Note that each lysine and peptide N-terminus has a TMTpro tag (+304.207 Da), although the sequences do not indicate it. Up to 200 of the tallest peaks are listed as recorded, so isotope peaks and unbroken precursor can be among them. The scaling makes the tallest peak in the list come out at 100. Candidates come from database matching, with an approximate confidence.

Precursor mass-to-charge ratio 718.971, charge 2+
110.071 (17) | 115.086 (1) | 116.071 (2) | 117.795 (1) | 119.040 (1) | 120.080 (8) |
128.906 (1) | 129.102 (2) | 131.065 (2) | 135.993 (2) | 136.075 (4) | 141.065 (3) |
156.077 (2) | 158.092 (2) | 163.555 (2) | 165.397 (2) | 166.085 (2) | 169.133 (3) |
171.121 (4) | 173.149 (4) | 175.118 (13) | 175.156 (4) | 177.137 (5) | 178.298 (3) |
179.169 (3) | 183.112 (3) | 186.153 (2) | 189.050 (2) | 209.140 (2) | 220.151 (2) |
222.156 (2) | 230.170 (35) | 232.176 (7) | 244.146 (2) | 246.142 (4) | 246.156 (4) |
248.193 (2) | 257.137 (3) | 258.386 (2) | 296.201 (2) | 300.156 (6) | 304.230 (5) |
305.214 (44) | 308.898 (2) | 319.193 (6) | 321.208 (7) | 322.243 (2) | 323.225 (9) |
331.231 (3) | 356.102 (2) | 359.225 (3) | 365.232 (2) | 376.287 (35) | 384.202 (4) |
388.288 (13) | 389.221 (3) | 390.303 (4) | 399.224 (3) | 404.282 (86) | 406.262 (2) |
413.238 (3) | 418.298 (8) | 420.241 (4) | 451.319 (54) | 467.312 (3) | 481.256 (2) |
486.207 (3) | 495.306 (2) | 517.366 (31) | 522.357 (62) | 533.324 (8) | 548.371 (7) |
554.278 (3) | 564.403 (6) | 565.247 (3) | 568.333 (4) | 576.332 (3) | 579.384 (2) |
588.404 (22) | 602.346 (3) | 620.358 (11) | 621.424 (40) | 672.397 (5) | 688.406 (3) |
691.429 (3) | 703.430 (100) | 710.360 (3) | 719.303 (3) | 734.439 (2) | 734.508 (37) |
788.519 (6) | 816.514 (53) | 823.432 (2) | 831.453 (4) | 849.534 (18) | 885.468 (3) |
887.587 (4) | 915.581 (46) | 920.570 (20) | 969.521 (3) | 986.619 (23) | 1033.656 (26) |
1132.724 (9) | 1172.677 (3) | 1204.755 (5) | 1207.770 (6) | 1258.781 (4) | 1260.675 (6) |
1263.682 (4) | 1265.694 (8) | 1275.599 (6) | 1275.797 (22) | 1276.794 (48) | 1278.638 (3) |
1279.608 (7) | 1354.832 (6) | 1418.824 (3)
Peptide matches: {"VLADIVAK": 0.99}
Elemental formula: C54[13C]14H119N11[15N]4O17; Intensity explained: 60%; Bond coverage: 7 of 7; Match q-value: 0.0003; Protein match: Dedicator of cytokinesis protein 10 (Dock10, Q8BZN6); Position in protein: 928-935
Fragment annotation: LAD internal (300.156) | tag ion (305.214) | a1 (376.287) | ADIV internal (399.224) | b1 (404.282) | LADI internal (413.238) | y1 (451.319) | b2 (517.366) | y2 (522.357) | b3 (588.404) | y3 (621.424) | b4 (703.430) | y4 (734.508) | a5 (788.519) | b5 (816.514) | y5 (849.534) | a6 (887.587) | b6 (915.581) | y6 (920.570) | b7 (986.619) | y7 (1033.656)

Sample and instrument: Organism: Mus musculus. Sample conditions: strain: C57BL/6J; genotype: wild type; mixed in run: ages 6, 15, 24 and 30 months. Proteins were cut into peptides with trypsin. For these measurements the instrument was Orbitrap Fusion Lumos.